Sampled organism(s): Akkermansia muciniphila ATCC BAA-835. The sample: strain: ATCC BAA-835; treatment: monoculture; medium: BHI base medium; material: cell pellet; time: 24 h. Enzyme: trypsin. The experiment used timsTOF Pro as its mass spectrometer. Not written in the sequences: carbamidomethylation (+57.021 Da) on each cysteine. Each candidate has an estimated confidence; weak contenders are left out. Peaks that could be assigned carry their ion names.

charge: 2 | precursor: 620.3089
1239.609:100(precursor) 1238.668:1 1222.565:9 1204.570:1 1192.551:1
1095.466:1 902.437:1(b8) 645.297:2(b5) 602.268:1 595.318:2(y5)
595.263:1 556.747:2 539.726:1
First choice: REMLDSLGYR
Match confidence: 60%